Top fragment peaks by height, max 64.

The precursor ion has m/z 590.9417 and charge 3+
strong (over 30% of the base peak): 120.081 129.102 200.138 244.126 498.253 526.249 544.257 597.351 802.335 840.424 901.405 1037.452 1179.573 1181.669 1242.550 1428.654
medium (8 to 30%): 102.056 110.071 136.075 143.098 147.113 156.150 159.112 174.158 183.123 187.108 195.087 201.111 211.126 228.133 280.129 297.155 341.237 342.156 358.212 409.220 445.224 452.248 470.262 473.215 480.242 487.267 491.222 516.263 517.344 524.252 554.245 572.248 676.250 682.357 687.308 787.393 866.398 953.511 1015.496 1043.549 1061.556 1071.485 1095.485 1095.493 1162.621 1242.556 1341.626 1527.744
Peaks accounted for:
y(3) +SFR 409.220
y(4) +D 524.252
y(5) +Y 687.308
y(6) +D 802.335
y(7) +V 901.405
y(9) +GH 1095.485
y(10) +F 1242.556
y(11) +V 1341.626
y(12) +S 1428.654
a(1) 102.056
internal FGH 342.156
imm. H 110.071
imm. F 120.081
imm. Y 136.075
Potential peptides:
1) ENVSVFGHVDYDSFR	high, 99%
PTMs: none; Formula: C79H111N21O26; Share of listed intensity explained: 23%; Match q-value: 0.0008; Precursor neutral mass: 1769.803 Da

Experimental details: Proteolysis: trypsin.